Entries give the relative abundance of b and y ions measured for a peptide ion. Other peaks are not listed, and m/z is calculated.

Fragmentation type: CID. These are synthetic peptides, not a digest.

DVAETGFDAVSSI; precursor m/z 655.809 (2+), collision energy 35
215.103	62 <b2>
219.134	83 <y2>
286.140	97 <b3>
306.166	340 <y3>
405.234	80 <y4>
415.182	346 <b4>
476.271	98 <y5>
516.230	160 <b5>
573.251	79 <b6>
591.298	533 <y6>
720.320	345 <b7>
738.367	57 <y7>
795.388	151 <y8>
835.347	132 <b8>
896.436	659 <y9>
906.384	163 <b9>
1005.452	999 <b10>
1025.479	104 <y10>
1092.484	226 <b11>
1096.516	58 <y11>
1179.516	111 <b12>

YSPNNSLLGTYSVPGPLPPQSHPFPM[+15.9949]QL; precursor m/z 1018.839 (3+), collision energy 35
407.196	1 <y3>
462.198	1 <b4>
504.249	23 <y4>
550.763	1 <y9^2>
576.241	2 <b5>
599.290	1 <y10^2>
647.816	141 <y11^2>
651.317	1 <y5>
663.273	2 <b6>
704.358	1 <y12^2>
748.370	12 <y6>
752.884	10 <y13^2>
776.357	10 <b7>
781.395	6 <y14^2>
829.922	999 <y15^2>
879.456	42 <y16^2>
885.429	3 <y7>
889.441	25 <b8>
922.972	60 <y17^2>
946.463	6 <b9>
972.461	8 <y8>
1004.503	44 <y18^2>
1047.510	11 <b10>
1083.538	99 <y20^2>
1100.519	1 <y9>
1140.080	32 <y21^2>
1154.074	4 <b22^2>
1197.572	9 <y10>
1202.600	1 <b23^2>
1210.574	15 <b11>
1240.138	5 <y23^2>
1294.625	73 <y11>
1297.606	15 <b12>
1324.661	1 <b25^2>
1396.674	234 <b13>
1402.707	1 <y26^2>
1407.709	1 <y12>
1462.208	2 <b27^2>
1493.727	3 <b14>
1504.762	2 <y13>
1550.749	2 <b15>
1561.783	1 <y14>
1658.836	14 <y15>
1757.904	1 <y16>
1760.885	39 <b17>

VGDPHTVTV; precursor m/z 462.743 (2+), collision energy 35
157.097	138 <b2>
219.134	789 <y2>
272.124	558 <b3>
304.145	26 <b6^2>
318.202	53 <y3>
327.184	15 <y6^2>
353.680	60 <b7^2>
369.177	51 <b4>
384.698	104 <y7^2>
404.203	999 <b8^2>
413.209	346 <y8^2>
419.250	120 <y4>
506.236	205 <b5>
556.309	71 <y5>
607.283	232 <b6>
653.362	799 <y6>
706.352	954 <b7>
768.389	326 <y7>
807.400	735 <b8>
825.410	399 <y8>

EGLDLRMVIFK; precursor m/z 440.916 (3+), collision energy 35
147.113	19 <y1>
187.071	20 <b2>
204.136	19 <y3^2>
253.670	56 <y4^2>
294.181	79 <y2>
300.155	16 <b3>
319.191	141 <y5^2>
397.241	822 <y6^2>
407.265	605 <y3>
408.208	218 <b7^2>
415.182	87 <b4>
453.783	999 <y7^2>
457.742	12 <b8^2>
506.334	166 <y4>
511.297	667 <y8^2>
514.284	20 <b9^2>
528.266	9 <b5>
567.839	73 <y9^2>
587.818	8 <b10^2>
596.350	47 <y10^2>
637.374	156 <y5>
684.367	5 <b6>
815.408	2 <b7>

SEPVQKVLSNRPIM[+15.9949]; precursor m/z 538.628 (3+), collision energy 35
166.053	126 <y1>
217.082	80 <b2>
279.137	276 <y2>
314.135	6 <b3>
323.671	8 <y5^2>
335.182	3 <b6^2>
367.187	25 <y6^2>
376.190	26 <y3>
384.716	31 <b7^2>
413.203	7 <b4>
423.729	28 <y7^2>
441.258	83 <b8^2>
484.774	21 <b9^2>
532.291	16 <y4>
541.262	1 <b5>
601.340	28 <y10^2>
646.334	26 <y5>
650.874	17 <y11^2>
668.373	163 <b12^2>
669.357	104 <b6>
699.400	999 <y12^2>
724.915	44 <b13^2>
733.366	74 <y6>
768.425	20 <b7>
846.450	19 <y7>
881.509	7 <b8>
945.519	4 <y8>
968.541	1 <b9>